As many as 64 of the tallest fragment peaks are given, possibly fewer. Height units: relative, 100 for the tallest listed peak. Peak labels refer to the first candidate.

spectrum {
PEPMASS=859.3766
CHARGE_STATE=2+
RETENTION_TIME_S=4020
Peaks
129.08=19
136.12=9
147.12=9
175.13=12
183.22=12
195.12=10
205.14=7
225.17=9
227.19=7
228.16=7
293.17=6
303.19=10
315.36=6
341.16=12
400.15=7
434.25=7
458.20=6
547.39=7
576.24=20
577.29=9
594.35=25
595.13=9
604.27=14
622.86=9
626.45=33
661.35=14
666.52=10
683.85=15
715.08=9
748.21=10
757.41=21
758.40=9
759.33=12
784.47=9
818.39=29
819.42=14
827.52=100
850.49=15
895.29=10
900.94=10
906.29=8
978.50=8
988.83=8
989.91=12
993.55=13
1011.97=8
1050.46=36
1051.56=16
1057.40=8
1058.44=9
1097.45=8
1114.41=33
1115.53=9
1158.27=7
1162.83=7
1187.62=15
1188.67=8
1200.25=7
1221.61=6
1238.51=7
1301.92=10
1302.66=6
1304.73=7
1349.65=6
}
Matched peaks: 175.13 -> y1 +R, 303.19 -> y2 +Q, 434.25 -> y3 +M, 547.39 -> y4 +I, 1057.40 -> y8, 1114.41 -> y9 +G, 626.45 -> y10^2 +H, 683.85 -> y11^2 +D, 757.41 -> y12^2 +F, 205.14 -> b2 +GF, 604.27 -> b5 +FDH, 661.35 -> b6 +G, 895.29 -> b8 +SF, 1097.45 -> y9-NH3, 1349.65 -> y11-NH3, 576.24 -> a5, 850.49 -> precursor-H2O^2, 1115.53 -> y9+i
First choice: GFFDHGSFM[+15.9949]EIMQR
Certainty: very high
Alternative assignments: none found
PTMs: oxidation on M9
Elemental formula: C76H108N20O22S2
Mass error: -0.1 ppm
Explained intensity: 30%
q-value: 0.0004
Protein's organism: Xenopus laevis
Residues the ladder does not order: G1-F2, S7-F8, M9-E10

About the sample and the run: Taxon: Xenopus laevis. Recorded for this sample: material: egg extract; extract: biotinylated H3.3 N-terminal tail peptide pull-down, streptavidin beads. Cleaved with trypsin. The mass spectrometer used was Orbitrap Fusion, with HCD as the fragmentation method. Expect fragment mass errors of up to 0.5 m/z.